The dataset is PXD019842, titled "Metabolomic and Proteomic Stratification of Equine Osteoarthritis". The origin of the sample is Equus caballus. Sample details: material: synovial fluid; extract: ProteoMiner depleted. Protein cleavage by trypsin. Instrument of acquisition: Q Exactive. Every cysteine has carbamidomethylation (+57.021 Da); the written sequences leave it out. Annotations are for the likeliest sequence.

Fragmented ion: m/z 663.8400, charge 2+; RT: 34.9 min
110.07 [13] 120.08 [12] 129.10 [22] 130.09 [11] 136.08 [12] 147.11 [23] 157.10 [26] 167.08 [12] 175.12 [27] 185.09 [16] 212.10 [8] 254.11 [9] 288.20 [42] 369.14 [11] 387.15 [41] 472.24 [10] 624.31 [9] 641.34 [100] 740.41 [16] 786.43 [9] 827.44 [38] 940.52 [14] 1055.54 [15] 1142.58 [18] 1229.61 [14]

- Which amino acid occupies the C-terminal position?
  Arginine, i.e. R.

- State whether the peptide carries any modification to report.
  No, nothing to report.

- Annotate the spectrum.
  157.10 a2+
167.08 b2-H2O+
175.12 y1+
185.09 b2+
212.10 NP internal
254.11 b3-H2O+
369.14 b4-H2O+
387.15 b4+
624.31 y6-NH3+
641.34 y6+
740.41 y7+
827.44 y8+
940.52 y9+
1055.54 y10+
1142.58 y11+
1229.61 y12+

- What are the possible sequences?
  PSSDLSVPSNPAR [99%]

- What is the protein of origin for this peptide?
  Protein kinase C and casein kinase substrate in neurons 2 (PACSIN2, A0A9L0T362), residues 389 to 401.

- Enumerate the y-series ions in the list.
  y1, y6, y7, y8, y9, y10, y11 and y12.